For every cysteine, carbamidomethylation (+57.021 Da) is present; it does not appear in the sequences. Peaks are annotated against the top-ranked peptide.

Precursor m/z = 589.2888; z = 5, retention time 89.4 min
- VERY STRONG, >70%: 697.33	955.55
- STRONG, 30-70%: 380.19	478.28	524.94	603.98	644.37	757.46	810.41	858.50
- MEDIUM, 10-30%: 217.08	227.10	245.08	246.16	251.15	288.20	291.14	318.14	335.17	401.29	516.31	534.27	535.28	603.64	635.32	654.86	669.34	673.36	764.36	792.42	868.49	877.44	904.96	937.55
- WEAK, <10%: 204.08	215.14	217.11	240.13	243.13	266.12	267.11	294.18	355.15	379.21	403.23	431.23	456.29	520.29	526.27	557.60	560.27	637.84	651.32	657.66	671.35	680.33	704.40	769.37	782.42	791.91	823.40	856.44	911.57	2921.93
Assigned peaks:
246.16 y2
266.12 b3
379.21 b4
431.23 y4-NH3
526.27 b5
535.28 y5
603.64 y15(3+)
603.98 y15(3+) M+1
791.91 y13(2+)
792.42 y13(2+) M+1
823.40 y7
856.44 y14(2+)
904.96 y15(2+)
Possible sequences:
1) GAHIFFTEACPEELFKELCKSTTAR (90%)
Mods: only the fixed ones; Calculated monoisotopic mass: 2941.4102 Da; Observed mass: 2941.408 Da

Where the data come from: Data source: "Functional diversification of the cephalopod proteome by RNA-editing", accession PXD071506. Species in the dataset: Homo sapiens and Doryteuthis pealeii. Proteolysis: trypsin. Note that the data were acquired on Orbitrap Exploris 480 with HCD fragmentation.